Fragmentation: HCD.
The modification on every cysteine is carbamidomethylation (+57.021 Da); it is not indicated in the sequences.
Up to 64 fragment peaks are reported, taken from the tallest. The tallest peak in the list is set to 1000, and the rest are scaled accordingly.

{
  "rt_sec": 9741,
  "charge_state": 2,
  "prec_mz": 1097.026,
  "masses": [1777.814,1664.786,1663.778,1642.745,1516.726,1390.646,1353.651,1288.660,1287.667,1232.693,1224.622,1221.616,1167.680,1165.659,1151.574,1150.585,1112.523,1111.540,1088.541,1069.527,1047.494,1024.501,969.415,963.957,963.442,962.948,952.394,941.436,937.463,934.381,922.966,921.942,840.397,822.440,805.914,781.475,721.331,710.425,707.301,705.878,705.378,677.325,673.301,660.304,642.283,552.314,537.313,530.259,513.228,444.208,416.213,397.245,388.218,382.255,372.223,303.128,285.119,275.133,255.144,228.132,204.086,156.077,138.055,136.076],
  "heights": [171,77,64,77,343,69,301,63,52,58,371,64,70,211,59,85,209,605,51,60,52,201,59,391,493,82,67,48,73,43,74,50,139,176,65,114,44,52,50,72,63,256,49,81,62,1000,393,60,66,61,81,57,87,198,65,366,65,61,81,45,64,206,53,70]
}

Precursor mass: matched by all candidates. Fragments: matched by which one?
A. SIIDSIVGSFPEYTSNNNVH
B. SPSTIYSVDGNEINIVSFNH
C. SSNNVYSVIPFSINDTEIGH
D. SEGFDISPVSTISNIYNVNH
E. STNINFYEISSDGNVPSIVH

E

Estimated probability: 0.99
Fragment annotation: 156.077 y1, 255.144 y2, 552.314 y5, 822.440 y8, 937.463 y9, 1024.501 y10, 1111.540 y11, 1224.622 y12, 1353.651 y13, 1516.726 y14, 1663.778 y15, 1777.814 y16, 303.128 b3, 416.213 b4, 530.259 b5, 677.325 b6, 840.397 b7, 969.415 b8, 285.119 b3-H2O, 513.228 b5-NH3, 660.304 b6-NH3, 952.394 b8-NH3, 275.133 a3, 388.218 a4, 941.436 a8, 228.132 int(NI), 397.245 int(VPSI), 136.076 imm. Y, 1664.786 y15 isotope